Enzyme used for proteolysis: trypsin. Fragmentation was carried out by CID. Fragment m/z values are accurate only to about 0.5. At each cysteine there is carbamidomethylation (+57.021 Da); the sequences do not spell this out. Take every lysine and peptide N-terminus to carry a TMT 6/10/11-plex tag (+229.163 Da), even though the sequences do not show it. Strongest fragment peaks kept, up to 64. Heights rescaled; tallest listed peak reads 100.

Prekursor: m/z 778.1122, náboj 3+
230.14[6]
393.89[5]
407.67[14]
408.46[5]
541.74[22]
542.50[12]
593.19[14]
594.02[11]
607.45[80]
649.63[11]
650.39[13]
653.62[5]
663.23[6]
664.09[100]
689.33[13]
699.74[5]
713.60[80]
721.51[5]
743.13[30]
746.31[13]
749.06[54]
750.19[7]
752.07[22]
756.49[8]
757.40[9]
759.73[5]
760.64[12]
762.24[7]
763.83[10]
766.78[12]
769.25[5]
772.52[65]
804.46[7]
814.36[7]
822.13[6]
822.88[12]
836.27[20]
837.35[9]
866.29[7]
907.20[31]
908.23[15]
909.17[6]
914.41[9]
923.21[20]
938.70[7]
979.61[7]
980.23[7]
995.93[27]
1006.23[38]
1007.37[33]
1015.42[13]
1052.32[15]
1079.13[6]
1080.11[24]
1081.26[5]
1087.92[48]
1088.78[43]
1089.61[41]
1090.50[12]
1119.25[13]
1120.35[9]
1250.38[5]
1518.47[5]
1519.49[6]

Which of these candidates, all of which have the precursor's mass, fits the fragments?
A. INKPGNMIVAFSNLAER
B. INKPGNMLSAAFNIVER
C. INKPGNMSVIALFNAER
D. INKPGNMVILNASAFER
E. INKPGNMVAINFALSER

A fits best. Match counts for b and y ions: 23 for A, 16 for B, 16 for C, 14 for D and 14 for E.

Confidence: 99%
Assigned peaks: 689.33 -> y6 | 836.27 -> y7 | 907.20 -> y8 | 1006.23 -> y9 | 1119.25 -> y10 | 1250.38 -> y11 | 1518.47 -> y14 | 759.73 -> y14++ | 938.70 -> y15++ | 995.93 -> y16++ | 814.36 -> b3 | 407.67 -> b3++ | 541.74 -> b6++ | 607.45 -> b7++ | 713.60 -> b9++ | 749.06 -> b10++ | 822.88 -> b11++ | 923.21 -> b13++ | 979.61 -> b14++ | 1015.42 -> b15++ | 1080.11 -> b16++ | 664.09 -> b8++ or y16+++ | 914.41 -> b13-NH3++ or b13-H2O++ | 837.35 -> y7 M+1 | 908.23 -> y8 M+1 | 1120.35 -> y10 M+1 | 1519.49 -> y14 M+1